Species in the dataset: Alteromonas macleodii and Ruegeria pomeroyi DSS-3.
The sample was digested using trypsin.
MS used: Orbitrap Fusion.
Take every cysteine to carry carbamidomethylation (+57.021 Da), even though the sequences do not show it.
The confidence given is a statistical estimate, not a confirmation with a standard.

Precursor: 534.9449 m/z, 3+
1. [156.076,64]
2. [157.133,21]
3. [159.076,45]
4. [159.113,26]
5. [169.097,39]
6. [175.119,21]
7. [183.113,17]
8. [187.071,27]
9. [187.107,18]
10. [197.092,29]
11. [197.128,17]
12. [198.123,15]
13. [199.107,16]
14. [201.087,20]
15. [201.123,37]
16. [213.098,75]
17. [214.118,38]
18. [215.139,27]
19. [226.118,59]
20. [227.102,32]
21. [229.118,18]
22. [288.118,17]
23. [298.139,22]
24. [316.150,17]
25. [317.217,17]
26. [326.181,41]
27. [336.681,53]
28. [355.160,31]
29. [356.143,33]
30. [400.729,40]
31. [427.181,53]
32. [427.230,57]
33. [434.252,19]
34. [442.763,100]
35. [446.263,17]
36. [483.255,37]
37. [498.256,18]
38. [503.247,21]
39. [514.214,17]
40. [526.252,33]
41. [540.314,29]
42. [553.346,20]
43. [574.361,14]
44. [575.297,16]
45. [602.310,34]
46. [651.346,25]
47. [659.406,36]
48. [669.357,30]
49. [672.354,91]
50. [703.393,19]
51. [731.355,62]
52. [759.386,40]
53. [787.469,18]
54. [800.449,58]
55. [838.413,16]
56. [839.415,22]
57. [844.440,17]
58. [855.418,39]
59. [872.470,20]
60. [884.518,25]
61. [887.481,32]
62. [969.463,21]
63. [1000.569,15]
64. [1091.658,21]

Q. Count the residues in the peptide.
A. Residues: 15.

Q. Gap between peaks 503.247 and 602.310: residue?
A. The observed gap, 99.063, agrees with the residue mass of valine (V), 99.068.

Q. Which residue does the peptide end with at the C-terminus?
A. It is lysine (K).

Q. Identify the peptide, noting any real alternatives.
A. KTGESVELSPEEAVK
Estimated confidence: 99%

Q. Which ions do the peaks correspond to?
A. 159.113 -> y3++, 288.118 -> internal TGE, 298.139 -> internal ESV-H2O, 316.150 -> internal ESV, 317.217 -> y3+, 336.681 -> y6++, 356.143 -> internal PEE, 427.181 -> internal PEEA, 446.263 -> y4+, 503.247 -> b5+, 526.252 -> internal PEEAV, 575.297 -> y5+, 602.310 -> b6+, 672.354 -> y6+, 731.355 -> b7+, 759.386 -> y7+, 844.440 -> b8+, 872.470 -> y8+

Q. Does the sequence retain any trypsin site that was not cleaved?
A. Uncut after K1; total 1.

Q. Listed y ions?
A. y3, y4, y5, y6, y7 and y8.

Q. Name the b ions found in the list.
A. b5, b6, b7 and b8.